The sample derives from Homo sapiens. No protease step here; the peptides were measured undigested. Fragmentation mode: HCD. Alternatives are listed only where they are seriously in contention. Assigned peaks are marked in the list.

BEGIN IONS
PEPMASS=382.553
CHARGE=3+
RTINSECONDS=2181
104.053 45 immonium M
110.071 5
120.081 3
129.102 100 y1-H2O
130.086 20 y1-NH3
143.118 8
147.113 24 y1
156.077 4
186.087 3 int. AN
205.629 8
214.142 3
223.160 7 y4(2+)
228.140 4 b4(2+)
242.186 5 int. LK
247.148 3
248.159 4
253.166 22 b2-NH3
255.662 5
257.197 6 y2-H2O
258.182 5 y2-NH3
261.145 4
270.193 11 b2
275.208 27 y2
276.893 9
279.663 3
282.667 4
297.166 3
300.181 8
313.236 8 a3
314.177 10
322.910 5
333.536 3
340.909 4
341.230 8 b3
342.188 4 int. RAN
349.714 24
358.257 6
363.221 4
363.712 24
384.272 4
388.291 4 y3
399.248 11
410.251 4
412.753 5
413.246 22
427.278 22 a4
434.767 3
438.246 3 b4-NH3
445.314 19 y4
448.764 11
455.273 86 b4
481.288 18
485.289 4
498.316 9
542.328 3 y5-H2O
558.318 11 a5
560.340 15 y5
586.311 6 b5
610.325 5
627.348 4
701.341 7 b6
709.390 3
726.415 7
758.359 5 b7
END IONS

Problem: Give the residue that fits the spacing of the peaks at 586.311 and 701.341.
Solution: For a gap of 115.030, the match is aspartate (D), with residue mass 115.027.

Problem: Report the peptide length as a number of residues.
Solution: The peptide has 10 residues.

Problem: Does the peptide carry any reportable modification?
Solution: No, nothing to report.

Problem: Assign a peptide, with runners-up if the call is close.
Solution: LRANMDGLKK
ID confidence: high, 99%

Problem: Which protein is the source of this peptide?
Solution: Signal recognition particle 14 kDa protein (SRP14, P37108), residues 87 to 96.